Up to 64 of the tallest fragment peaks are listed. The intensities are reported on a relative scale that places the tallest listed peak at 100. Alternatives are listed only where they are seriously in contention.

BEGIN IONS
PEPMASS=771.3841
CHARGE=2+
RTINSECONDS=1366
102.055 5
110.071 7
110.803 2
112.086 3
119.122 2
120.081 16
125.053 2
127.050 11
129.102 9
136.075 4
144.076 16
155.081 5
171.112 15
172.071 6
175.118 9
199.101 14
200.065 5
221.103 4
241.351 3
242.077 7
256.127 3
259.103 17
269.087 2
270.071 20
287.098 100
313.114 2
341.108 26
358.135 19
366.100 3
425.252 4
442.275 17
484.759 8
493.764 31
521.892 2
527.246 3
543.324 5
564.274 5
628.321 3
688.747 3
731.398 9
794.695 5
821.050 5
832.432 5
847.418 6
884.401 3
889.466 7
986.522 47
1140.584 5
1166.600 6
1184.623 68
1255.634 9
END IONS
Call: (cam)-NDAPTPGTSTTPGLR - moderate
Explained peaks: 175.118 y1, 442.275 y4, 543.324 y5, 731.398 y7, 889.466 y9, 986.522 y10, 493.764 y10++, 1184.623 y12, 172.071 b1, 287.098 b2, 358.135 b3, 425.252 y4-NH3, 484.759 y10-H2O++, 1166.600 y12-H2O, 269.087 b2-H2O, 270.071 b2-NH3, 341.108 b3-NH3, 144.076 a1, 259.103 a2, 155.081 int(PG), 171.112 int(GL), 256.127 int(TPG), 112.086 immonium R-NH3

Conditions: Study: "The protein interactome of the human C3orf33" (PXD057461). The sample originates from Homo sapiens. Protease for the digest: trypsin. Note that the instrument was Q Exactive.